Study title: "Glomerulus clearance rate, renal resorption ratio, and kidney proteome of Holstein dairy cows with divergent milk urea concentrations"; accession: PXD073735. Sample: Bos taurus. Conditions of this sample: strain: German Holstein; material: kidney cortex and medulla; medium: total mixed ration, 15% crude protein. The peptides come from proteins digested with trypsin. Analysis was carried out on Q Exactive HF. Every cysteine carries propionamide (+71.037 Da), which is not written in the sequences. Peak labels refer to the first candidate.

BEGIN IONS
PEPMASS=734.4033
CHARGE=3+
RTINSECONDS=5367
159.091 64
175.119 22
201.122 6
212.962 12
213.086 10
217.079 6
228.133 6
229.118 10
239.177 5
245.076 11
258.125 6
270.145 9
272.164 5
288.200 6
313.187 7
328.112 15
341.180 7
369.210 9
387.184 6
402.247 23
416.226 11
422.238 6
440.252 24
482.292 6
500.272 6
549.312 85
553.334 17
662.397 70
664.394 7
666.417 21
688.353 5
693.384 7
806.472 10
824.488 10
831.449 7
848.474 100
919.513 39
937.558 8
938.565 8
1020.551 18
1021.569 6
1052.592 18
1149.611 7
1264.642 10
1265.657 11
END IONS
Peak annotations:
m/z 159.091: imm(W)
m/z 175.119: y1
m/z 201.122: internal LS
m/z 228.133: internal NL
m/z 229.118: internal LD
m/z 245.076: internal DE
m/z 258.125: internal AW
m/z 270.145: b3
m/z 288.200: y2
m/z 313.187: a4
m/z 341.180: b4
m/z 369.210: internal PTAV
m/z 387.184: internal SALD
m/z 402.247: y3
m/z 416.226: y6-NH3(2+)
m/z 422.238: b5-H2O
m/z 440.252: b5
m/z 549.312: y4
m/z 553.334: b6
m/z 662.397: y5
m/z 666.417: b7
m/z 806.472: b9-H2O
m/z 824.488: b9
m/z 831.449: y6-NH3
m/z 848.474: y6
m/z 919.513: y7
m/z 937.558: b10
m/z 938.565: b10 iso1
m/z 1020.551: y8
m/z 1052.592: b11
m/z 1149.611: y9
m/z 1264.642: y10
Likeliest peptide: APTAVLLSALDETAWLFNLR
Certainty: high, 99%
Close rivals: nothing close
Mods: none | Molecular formula: C102H161N25O29 | Monoisotopic mass: 2200.1892 Da | Share of listed intensity explained: 87% | From protein: Xaa-Pro aminopeptidase 2 (XPNPEP2, E1B735) | Taxon: Bos taurus | Observed mass: 2200.188 Da